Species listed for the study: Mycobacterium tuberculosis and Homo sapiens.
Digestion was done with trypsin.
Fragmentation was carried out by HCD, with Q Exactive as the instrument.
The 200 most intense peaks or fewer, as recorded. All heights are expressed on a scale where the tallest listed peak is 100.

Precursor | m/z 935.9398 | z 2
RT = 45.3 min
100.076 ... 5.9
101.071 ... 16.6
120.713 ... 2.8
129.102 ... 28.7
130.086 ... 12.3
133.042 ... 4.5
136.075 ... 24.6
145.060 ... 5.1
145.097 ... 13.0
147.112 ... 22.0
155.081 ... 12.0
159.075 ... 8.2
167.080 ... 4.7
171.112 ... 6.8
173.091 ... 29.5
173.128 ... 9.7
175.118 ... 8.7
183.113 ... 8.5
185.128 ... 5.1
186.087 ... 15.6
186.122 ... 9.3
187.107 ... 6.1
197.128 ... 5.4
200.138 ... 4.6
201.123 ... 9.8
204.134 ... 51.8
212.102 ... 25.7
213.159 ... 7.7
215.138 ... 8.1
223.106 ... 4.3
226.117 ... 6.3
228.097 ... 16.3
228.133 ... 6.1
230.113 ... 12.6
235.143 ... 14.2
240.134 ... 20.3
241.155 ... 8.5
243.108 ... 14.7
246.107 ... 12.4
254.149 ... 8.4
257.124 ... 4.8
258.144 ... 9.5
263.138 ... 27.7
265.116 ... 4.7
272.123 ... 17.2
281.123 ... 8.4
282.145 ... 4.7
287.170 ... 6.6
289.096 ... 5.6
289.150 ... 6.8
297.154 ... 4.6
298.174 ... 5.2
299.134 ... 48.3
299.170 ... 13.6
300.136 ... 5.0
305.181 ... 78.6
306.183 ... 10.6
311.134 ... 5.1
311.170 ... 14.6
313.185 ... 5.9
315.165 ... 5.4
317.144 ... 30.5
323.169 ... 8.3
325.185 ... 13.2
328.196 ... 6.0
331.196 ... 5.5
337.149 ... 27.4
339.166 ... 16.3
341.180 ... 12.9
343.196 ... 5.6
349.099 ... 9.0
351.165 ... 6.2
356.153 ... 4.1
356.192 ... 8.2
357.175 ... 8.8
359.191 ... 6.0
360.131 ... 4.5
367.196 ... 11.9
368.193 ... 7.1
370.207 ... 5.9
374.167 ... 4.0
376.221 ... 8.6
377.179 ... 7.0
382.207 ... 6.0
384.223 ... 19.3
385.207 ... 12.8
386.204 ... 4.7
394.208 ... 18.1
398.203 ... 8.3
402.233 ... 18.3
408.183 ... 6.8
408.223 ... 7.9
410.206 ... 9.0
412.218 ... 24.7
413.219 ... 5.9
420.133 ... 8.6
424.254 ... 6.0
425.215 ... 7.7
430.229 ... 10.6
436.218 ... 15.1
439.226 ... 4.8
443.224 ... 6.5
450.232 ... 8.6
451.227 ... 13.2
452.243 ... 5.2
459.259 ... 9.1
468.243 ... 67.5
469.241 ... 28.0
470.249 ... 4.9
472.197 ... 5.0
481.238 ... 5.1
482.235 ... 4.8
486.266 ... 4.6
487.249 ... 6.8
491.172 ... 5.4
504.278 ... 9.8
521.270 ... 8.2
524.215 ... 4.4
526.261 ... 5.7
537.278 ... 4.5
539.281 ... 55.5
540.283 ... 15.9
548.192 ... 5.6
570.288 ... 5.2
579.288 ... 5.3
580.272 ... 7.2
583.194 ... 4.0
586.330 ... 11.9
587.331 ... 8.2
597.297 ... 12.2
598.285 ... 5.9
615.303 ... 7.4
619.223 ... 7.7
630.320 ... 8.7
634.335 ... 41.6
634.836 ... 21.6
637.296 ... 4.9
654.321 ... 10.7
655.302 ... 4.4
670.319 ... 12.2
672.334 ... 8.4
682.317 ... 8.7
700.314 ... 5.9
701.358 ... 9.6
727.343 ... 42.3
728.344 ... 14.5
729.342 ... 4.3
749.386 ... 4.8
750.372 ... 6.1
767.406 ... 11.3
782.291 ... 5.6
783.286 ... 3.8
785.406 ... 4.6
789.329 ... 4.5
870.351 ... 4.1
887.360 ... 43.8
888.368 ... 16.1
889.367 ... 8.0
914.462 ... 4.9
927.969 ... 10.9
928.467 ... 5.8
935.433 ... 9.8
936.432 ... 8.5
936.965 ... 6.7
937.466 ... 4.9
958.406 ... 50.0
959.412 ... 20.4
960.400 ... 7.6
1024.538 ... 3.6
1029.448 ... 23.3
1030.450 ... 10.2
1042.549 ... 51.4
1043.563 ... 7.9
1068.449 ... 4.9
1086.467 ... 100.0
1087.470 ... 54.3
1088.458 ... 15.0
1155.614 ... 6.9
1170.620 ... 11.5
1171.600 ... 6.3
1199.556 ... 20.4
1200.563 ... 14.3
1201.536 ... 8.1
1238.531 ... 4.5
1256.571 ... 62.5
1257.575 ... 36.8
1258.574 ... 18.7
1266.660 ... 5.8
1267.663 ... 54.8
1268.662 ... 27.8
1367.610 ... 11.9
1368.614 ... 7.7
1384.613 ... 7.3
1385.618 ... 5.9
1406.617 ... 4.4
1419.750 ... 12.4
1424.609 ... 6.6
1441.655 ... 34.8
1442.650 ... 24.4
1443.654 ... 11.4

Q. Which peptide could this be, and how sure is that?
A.
  ATGSLGQGLGAAC[+57.0215]GMAYTGK | 0.99

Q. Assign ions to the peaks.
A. imm. Q 101.071, y1-H2O 129.102, y1-NH3 130.086, imm. C(cam) 133.042, imm. Y 136.075, internal-GS 145.060, a2 145.097, y1 147.112, b2-H2O 155.081, internal-TG 159.075, internal-LG 171.112, b2 173.091, internal-SL-CO 173.128, internal-SL-H2O 183.113, internal-GQ 186.087, y2-H2O 186.122, y2-NH3 187.107, internal-SL 201.123, y2 204.134, b3-H2O 212.102, internal-TGS-H2O 228.097, internal-GLG 228.133, b3 230.113, internal-GSL-H2O 240.134, internal-GQG 243.108, internal-TGS 246.107, internal-GSL 258.144, internal-YT 265.116, y3-H2O 287.170, internal-AC[+57.0215]G 289.096, a4 289.150, b4-H2O 299.134, internal-LGQ 299.170, b4-H2O+i 300.136, y3 305.181, y3+i 306.183, internal-LGAA 313.185, internal-GSLG 315.165, b4 317.144, internal-C[+57.0215]GM 349.099, internal-LGQG 356.192, internal-TGSL 359.191, internal-GAAC[+57.0215] 360.131, internal-SLGQ 386.204, a5 402.233, b5-H2O 412.218, b5-H2O+i 413.219, internal-AC[+57.0215]GM 420.133, b5 430.229, y4-H2O 450.232, y4 468.243, b6-H2O 469.241, b6-H2O+i 470.249, b6 487.249, y5-H2O 521.270, y5 539.281, y5+i 540.283, b7-H2O 597.297, b7-NH3 598.285, b7 615.303, b8-H2O 654.321, b8-NH3 655.302, y6 670.319, b8 672.334, y7 727.343, y7+i 728.344, y7+2i 729.342, b9-H2O 767.406, b9 785.406, y8-NH3 870.351, y8 887.360, y8+i 888.368, y8+2i 889.367, y9 958.406, y9+i 959.412, y10 1029.448, y10+i 1030.450, y11-H2O 1068.449, y11 1086.467, y11+i 1087.470, y12 1199.556, y12+i 1200.563, y13 1256.571, y13+i 1257.575, y13+2i 1258.574, y14-NH3 1367.610, y14-NH3+i 1368.614, y14 1384.613, y14+i 1385.618, y15-NH3 1424.609, y15 1441.655, y15+i 1442.650, y15+2i 1443.654